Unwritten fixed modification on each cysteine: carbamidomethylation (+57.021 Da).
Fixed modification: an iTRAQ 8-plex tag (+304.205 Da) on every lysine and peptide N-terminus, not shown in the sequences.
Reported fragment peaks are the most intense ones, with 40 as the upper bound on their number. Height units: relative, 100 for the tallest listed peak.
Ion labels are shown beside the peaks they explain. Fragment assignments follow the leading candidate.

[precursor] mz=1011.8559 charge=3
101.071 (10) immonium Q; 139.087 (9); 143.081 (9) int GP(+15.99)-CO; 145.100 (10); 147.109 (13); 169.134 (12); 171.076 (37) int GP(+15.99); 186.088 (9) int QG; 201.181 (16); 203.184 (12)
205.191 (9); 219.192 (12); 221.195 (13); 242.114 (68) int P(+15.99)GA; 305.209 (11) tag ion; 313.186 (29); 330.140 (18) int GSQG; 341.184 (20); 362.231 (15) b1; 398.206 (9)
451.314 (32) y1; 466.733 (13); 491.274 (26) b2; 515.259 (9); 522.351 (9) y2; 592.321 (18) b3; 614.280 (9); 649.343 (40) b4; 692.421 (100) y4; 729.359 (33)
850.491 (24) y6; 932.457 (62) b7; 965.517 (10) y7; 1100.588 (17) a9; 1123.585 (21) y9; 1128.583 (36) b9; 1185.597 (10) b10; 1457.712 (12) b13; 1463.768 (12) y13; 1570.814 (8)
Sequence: GETGP(+15.99)P(+15.99)GPVGSQGLP(+15.99)GAVGTDGTP(+15.99)GAK, probability 0.75
Measured neutral mass: 3032.546 Da

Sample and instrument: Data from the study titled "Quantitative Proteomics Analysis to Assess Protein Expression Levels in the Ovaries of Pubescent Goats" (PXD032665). Sampled organism(s): Capra hircus. Sample conditions: strain: Anhui white goat; material: ovary; itraq mix: prepubertal and pubertal ovaries. Proteins were digested with trypsin. The experiment used Q Exactive HF as its mass spectrometer.